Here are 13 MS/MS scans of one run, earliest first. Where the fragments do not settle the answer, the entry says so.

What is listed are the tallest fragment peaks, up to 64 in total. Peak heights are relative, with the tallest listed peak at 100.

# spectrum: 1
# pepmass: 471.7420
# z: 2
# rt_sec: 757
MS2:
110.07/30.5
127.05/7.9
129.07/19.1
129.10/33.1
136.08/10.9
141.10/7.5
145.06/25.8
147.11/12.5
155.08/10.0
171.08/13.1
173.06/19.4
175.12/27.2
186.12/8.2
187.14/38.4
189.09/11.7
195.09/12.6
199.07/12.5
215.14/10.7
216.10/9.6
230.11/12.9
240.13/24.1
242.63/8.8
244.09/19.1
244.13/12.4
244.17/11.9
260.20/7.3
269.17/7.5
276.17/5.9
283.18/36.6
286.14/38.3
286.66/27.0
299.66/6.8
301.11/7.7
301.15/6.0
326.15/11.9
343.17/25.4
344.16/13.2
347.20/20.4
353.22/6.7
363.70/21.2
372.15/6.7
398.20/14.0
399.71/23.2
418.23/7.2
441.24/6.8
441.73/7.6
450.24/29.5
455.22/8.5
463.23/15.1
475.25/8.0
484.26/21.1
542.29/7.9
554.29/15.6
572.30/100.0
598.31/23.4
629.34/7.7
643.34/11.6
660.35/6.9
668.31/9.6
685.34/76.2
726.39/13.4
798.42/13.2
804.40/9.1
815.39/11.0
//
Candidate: [+43.0058]-TLSNHATR
Certainty: 0.90
Alternatives: -
Peak annotations: 110.07 -> immonium H, 145.06 -> b1, 175.12 -> y1, 240.13 -> b2-H2O, 242.63 -> y4(2+), 276.17 -> y2, 299.66 -> y5(2+), 343.17 -> y6(2+), 347.20 -> y3, 399.71 -> y7(2+), 463.23 -> precursor-NH3(2+), 484.26 -> y4, 598.31 -> y5, 668.31 -> y6-NH3, 685.34 -> y6, 798.42 -> y7

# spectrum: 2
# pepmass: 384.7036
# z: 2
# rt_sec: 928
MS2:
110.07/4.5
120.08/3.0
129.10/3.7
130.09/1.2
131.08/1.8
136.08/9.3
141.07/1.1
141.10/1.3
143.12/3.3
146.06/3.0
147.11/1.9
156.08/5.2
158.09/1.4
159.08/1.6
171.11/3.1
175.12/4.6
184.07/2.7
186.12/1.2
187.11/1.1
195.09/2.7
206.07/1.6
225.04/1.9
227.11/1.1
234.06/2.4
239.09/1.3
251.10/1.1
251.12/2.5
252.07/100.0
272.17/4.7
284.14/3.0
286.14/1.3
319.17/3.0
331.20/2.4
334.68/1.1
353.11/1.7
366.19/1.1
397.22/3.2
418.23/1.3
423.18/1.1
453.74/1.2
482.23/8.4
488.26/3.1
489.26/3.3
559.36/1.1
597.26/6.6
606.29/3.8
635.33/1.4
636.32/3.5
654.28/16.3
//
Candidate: GTNVIGAH
Certainty: 0.75
Alternatives: -
Peak annotations: 110.07 -> immonium H, 131.08 -> a2, 141.07 -> b2-H2O, 156.08 -> y1, 159.08 -> b2, 227.11 -> y2, 284.14 -> y3, 397.22 -> y4

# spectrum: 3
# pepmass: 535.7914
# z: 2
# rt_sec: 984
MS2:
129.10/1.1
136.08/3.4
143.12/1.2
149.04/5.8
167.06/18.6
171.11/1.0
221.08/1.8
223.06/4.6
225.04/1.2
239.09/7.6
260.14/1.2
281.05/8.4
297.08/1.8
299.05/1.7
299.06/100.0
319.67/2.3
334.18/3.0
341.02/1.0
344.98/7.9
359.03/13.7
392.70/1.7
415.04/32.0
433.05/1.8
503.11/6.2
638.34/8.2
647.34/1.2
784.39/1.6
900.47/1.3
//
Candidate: AVYVPHTAGR
Certainty: 0.45
Alternatives: -
Peak annotations: 136.08 -> immonium Y, 143.12 -> a2, 171.11 -> b2, 319.67 -> y6(2+), 334.18 -> b3, 638.34 -> y6, 900.47 -> y8

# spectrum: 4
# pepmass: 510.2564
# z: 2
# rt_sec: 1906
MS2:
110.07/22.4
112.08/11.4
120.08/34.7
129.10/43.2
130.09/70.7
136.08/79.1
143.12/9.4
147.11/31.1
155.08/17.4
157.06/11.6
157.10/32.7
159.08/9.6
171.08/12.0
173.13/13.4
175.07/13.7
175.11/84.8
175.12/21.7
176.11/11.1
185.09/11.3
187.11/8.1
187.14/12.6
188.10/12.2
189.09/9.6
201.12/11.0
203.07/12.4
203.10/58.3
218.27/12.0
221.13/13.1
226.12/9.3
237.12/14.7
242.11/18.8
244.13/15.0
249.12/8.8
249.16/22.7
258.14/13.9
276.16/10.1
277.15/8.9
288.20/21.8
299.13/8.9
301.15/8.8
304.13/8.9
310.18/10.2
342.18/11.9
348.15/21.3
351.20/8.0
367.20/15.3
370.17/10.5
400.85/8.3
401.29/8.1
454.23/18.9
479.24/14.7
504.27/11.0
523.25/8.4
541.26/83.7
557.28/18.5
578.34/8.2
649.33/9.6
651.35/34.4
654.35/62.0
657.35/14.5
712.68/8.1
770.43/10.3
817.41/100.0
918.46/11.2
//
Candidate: TTYISSGYK
Certainty: 0.99
Alternatives: -
Peak annotations: 129.10 -> y1-H2O, 130.09 -> y1-NH3, 136.08 -> immonium Y, 147.11 -> y1, 157.06 -> internal SS-H2O, 173.13 -> internal IS-CO, 175.07 -> internal SS, 175.11 -> a2, 185.09 -> b2-H2O, 201.12 -> internal IS, 203.10 -> b2, 249.16 -> internal YI-CO, 277.15 -> internal YI, 310.18 -> y2, 348.15 -> b3-H2O, 367.20 -> y3, 454.23 -> y4, 523.25 -> y5-H2O, 541.26 -> y5, 654.35 -> y6, 817.41 -> y7, 918.46 -> y8

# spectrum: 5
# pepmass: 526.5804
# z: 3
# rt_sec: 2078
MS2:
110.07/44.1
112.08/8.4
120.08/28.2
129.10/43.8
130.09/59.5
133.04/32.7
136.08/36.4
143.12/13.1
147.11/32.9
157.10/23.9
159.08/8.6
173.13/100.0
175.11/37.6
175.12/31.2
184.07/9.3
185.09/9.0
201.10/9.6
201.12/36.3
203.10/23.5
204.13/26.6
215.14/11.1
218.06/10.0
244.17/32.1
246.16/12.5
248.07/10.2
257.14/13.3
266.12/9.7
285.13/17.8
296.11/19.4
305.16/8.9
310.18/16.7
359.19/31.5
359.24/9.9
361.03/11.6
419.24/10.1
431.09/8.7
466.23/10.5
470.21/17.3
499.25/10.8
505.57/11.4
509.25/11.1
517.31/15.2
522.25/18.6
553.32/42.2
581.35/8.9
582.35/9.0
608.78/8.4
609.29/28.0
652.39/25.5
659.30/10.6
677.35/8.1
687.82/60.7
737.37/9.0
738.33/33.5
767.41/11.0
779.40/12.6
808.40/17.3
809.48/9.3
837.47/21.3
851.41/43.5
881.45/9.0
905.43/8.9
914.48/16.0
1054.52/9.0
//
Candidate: TTGTGRPC[+57.0215]YIC[+57.0215]YK at M+1
Certainty: 0.99
Alternatives: -
Peak annotations: 129.10 -> y1-H2O, 130.09 -> y1-NH3, 133.04 -> immonium C(cam), 136.08 -> immonium Y, 147.11 -> y1, 175.11 -> a2, 185.09 -> b2-H2O, 203.10 -> b2, 310.18 -> y2, 470.21 -> y3, 608.78 -> y9(2+), 659.30 -> y10(2+), 687.82 -> y11(2+)

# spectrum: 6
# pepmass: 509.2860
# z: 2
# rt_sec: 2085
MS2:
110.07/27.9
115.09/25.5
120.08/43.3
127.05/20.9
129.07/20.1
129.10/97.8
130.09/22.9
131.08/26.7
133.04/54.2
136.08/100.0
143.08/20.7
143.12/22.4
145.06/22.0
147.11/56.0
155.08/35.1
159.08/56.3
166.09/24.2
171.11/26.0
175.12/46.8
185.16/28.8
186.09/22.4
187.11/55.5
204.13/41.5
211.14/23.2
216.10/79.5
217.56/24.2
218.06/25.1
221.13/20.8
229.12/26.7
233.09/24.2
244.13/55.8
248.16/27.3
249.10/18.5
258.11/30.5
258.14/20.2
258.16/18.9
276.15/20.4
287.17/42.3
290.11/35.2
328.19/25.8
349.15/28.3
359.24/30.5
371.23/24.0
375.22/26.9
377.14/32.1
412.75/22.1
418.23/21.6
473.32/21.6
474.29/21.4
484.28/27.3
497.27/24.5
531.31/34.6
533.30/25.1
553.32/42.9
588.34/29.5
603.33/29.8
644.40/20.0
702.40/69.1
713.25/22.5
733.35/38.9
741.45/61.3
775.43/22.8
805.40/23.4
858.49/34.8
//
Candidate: TGGVVEVVEK at M+1
Certainty: 0.99
Alternatives: -
Peak annotations: 129.10 -> y1-H2O, 130.09 -> y1-NH3, 131.08 -> a2, 147.11 -> y1, 159.08 -> b2, 216.10 -> b3, 258.14 -> y2-H2O, 276.15 -> y2, 328.19 -> internal VVE, 375.22 -> y3, 474.29 -> y4, 603.33 -> y5, 702.40 -> y6, 858.49 -> y8

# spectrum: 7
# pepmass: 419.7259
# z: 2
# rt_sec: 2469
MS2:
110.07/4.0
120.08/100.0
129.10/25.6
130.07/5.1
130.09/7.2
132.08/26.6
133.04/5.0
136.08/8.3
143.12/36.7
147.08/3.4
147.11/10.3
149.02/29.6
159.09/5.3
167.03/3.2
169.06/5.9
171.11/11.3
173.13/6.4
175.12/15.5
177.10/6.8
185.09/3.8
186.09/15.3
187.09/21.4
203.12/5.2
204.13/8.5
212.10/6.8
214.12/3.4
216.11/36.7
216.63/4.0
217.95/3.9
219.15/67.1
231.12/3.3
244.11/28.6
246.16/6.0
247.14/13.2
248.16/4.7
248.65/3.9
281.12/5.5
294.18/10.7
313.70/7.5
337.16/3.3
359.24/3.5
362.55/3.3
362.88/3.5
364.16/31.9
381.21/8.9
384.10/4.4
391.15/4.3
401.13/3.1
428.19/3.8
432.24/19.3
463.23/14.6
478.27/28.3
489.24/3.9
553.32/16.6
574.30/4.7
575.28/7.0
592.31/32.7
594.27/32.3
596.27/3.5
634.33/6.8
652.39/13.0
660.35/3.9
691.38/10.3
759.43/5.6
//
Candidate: FVNPSFK
Certainty: 0.99
Alternatives: -
Peak annotations: 120.08 -> immonium F, 129.10 -> y1-H2O, 130.09 -> y1-NH3, 147.11 -> y1, 219.15 -> a2, 247.14 -> b2, 294.18 -> y2, 381.21 -> y3, 478.27 -> y4, 574.30 -> y5-H2O, 575.28 -> y5-NH3, 592.31 -> y5, 691.38 -> y6

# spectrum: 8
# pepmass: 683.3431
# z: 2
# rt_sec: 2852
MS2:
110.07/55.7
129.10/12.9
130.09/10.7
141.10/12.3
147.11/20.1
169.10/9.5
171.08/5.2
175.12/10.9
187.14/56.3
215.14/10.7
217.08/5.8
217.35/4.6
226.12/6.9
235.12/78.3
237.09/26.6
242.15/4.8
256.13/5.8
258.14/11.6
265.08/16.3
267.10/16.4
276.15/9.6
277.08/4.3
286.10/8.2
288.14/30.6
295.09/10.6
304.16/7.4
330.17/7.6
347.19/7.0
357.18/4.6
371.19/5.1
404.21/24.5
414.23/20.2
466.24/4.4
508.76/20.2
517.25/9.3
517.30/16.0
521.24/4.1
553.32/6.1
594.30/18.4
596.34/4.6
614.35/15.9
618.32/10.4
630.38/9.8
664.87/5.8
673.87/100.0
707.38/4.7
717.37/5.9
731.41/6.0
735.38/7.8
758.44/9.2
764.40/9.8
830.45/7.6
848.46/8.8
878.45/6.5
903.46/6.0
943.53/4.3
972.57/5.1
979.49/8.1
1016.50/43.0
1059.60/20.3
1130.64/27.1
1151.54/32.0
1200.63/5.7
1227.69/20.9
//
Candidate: TIGDTNGLGAYQR
Certainty: 0.95
Alternatives: -
Peak annotations: 175.12 -> y1, 187.14 -> a2, 215.14 -> b2, 466.24 -> y3, 594.30 -> y5, 707.38 -> y6, 764.40 -> y7, 878.45 -> y8, 979.49 -> y9, 1151.54 -> y11

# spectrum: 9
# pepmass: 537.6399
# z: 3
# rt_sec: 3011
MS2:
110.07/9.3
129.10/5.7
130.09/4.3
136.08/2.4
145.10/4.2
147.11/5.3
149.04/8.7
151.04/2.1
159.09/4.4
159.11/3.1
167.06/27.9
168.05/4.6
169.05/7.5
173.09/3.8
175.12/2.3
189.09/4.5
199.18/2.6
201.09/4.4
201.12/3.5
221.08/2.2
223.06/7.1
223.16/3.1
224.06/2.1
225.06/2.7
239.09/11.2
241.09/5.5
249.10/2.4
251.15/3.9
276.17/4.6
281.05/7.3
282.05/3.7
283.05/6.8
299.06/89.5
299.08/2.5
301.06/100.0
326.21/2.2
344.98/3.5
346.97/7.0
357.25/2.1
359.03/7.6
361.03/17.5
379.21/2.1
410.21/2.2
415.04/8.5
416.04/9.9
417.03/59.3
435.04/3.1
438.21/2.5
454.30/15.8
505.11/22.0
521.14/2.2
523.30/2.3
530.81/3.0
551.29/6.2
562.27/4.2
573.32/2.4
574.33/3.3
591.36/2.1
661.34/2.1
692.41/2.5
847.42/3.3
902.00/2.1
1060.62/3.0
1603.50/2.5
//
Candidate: TAQHLPSALTHPPLK
Certainty: 0.90
Alternatives: -
Peak annotations: 110.07 -> immonium H, 129.10 -> y1-H2O, 130.09 -> y1-NH3, 145.10 -> a2, 147.11 -> y1, 173.09 -> b2, 357.25 -> y3, 410.21 -> a4, 438.21 -> b4, 454.30 -> y4, 523.30 -> a5, 530.81 -> y10(2+), 551.29 -> b5, 591.36 -> y5, 692.41 -> y6, 1060.62 -> y10

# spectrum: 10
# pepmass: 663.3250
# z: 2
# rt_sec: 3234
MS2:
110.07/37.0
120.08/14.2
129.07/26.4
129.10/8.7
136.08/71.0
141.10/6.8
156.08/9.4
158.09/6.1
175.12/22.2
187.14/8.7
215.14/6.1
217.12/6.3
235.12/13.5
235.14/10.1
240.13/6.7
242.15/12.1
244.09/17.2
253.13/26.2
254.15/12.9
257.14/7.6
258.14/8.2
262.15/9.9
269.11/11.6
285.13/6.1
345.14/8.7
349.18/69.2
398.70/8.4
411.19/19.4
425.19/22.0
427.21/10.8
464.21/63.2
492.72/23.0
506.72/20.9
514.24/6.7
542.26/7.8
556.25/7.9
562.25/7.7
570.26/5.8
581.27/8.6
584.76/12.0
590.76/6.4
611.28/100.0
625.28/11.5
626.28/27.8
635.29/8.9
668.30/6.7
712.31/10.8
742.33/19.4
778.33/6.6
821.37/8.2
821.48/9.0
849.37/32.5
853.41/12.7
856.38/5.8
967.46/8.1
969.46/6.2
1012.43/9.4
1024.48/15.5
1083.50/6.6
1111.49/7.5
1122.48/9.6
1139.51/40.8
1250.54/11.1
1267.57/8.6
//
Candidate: K[+114.0429]NINPMGGFPH
Certainty: 0.90
Alternatives: -
Peak annotations: 110.07 -> immonium H, 120.08 -> immonium F, 156.08 -> y1, 235.12 -> y2-H2O, 253.13 -> y2, 514.24 -> y5, 542.26 -> y10(2+), 742.33 -> y7, 856.38 -> y8, 969.46 -> y9, 1083.50 -> y10

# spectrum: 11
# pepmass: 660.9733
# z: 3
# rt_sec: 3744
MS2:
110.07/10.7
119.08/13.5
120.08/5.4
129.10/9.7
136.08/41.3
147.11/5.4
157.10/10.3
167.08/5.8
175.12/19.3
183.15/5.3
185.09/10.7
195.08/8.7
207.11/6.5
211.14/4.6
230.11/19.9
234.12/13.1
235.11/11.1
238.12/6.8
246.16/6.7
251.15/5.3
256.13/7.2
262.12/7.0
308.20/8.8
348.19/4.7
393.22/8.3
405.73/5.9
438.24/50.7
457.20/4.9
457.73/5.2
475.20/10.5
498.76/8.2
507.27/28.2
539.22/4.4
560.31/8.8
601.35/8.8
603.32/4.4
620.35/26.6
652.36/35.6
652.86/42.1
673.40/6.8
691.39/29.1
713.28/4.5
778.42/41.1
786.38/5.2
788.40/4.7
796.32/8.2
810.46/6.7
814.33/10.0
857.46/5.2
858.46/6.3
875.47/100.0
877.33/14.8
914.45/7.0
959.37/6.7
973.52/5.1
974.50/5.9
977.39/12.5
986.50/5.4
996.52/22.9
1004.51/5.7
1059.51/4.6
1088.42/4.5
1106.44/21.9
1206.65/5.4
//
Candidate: TQN[+0.9840]GHSSTYEPSALNFAR
Certainty: 0.95
Alternatives: -
Peak annotations: 110.07 -> immonium H, 120.08 -> immonium F, 136.08 -> immonium Y, 157.10 -> internal PS-CO, 167.08 -> internal PS-H2O, 175.12 -> y1, 185.09 -> internal PS, 230.11 -> b2, 234.12 -> internal NF-CO, 238.12 -> internal PSA-H2O, 246.16 -> y2, 256.13 -> internal PSA, 262.12 -> internal NF, 393.22 -> y3, 438.24 -> y8(2+), 507.27 -> y4, 539.22 -> b5, 603.32 -> y5-NH3, 620.35 -> y5, 691.39 -> y6, 778.42 -> y7, 796.32 -> b8-H2O, 814.33 -> b8, 857.46 -> y8-H2O, 875.47 -> y8, 977.39 -> b9, 986.50 -> y9-H2O, 1004.51 -> y9, 1088.42 -> b10-H2O, 1106.44 -> b10

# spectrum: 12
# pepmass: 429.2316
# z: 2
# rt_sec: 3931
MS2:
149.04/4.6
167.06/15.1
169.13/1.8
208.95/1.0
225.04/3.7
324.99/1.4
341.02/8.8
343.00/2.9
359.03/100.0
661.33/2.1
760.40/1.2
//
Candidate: PVGC[+57.0215]SPLK
Certainty: 0.85
Alternatives: -
Peak annotations: 169.13 -> a2, 661.33 -> y6, 760.40 -> y7

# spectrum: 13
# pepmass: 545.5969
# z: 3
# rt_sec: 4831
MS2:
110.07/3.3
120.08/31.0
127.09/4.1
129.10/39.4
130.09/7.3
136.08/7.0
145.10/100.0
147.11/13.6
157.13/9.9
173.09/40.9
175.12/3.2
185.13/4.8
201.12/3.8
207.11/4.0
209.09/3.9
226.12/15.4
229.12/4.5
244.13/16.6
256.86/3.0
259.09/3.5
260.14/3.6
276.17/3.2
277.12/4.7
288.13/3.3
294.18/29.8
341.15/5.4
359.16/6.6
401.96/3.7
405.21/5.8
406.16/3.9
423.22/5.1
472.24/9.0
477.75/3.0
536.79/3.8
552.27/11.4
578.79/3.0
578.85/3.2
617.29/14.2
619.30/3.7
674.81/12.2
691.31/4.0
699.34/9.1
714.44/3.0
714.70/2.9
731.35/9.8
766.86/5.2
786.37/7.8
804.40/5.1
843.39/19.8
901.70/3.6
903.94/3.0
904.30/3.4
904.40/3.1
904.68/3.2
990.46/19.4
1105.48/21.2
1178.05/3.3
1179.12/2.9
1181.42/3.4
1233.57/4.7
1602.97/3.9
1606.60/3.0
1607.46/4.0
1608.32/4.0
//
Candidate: TAIDKDFGSFEEFK at M+1
Certainty: 0.99
Alternatives: -
Peak annotations: 120.08 -> immonium F, 129.10 -> y1-H2O, 130.09 -> y1-NH3, 145.10 -> a2, 147.11 -> y1, 157.13 -> internal AI-CO, 173.09 -> b2, 185.13 -> internal AI, 201.12 -> internal ID-CO, 229.12 -> internal ID, 244.13 -> internal DK, 259.09 -> internal EE, 276.17 -> y2-H2O, 277.12 -> internal FE, 294.18 -> y2, 359.16 -> internal DKD, 405.21 -> y3-H2O, 406.16 -> internal FEE, 423.22 -> y3, 472.24 -> internal IDKD, 552.27 -> y4, 617.29 -> y10(2+), 674.81 -> y11(2+), 699.34 -> y5, 731.35 -> y12(2+), 766.86 -> y13(2+), 786.37 -> y6, 843.39 -> y7, 990.46 -> y8, 1105.48 -> y9, 1233.57 -> y10

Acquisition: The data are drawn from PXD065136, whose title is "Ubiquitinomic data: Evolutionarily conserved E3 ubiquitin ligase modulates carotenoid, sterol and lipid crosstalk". Sample from Phaffia rhodozyma. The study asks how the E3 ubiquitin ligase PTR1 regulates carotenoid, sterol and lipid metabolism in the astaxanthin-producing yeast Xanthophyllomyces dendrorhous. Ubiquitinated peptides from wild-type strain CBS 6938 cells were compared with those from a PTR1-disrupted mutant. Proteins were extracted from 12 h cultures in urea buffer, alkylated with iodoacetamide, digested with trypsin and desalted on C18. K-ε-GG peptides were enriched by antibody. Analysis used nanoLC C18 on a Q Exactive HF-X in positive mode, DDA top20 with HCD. Sample details: strain: CBS 6938; material: cells; time: 12 h culture; extract: K-ε-GG ubiquitin remnant peptide enrichment. For digestion, trypsin was used. The instrument in this experiment was Q Exactive HF-X; ions were fragmented by HCD.